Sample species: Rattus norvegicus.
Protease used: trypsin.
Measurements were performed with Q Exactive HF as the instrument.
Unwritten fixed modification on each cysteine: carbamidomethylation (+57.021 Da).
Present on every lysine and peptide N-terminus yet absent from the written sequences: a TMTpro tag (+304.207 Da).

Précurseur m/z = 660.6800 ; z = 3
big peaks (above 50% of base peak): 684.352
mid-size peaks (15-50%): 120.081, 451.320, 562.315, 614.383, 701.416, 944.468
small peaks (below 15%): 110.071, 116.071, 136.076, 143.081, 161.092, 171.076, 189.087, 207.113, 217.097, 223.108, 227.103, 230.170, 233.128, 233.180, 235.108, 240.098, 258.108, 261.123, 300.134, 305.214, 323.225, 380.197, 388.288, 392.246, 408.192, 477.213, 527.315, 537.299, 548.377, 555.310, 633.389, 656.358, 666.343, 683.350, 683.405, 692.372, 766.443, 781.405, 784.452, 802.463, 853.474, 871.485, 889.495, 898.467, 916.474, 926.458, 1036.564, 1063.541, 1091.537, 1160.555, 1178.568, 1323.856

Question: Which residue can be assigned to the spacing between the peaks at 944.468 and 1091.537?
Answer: The residue matching the gap of 147.069 is phenylalanine (F), residue mass 147.068.

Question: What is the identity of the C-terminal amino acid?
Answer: K, that is, lysine.

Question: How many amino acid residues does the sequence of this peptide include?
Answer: Peptide length = 11 residues.

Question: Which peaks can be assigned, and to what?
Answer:
y1: 451.320
y2: 614.383
y3: 701.416
y4: 802.463
y5: 889.495
y6: 1036.564
b1: 392.246
b2: 555.310
b3: 684.352
b4: 781.405
b5: 944.468
b6: 1091.537
b7: 1178.568
y3-H2O: 683.405
y4-H2O: 784.452
y5-H2O: 871.485
b2-H2O: 537.299
b3-H2O: 666.343
b5-H2O: 926.458
b7-H2O: 1160.555
a2: 527.315
a3: 656.358
a5: 916.474
a6: 1063.541
internal ST-CO: 161.092
internal ST-H2O: 171.076
internal ST: 189.087
internal FS-CO: 207.113
internal FS-H2O: 217.097
internal EP: 227.103
internal PY-CO: 233.128
internal FS: 235.108
internal PY: 261.123
internal PYF: 408.192
imm. F: 120.081
imm. Y: 136.076
whole tag: 305.214

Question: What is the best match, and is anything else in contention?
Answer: SYEPYFSTSYK [confident]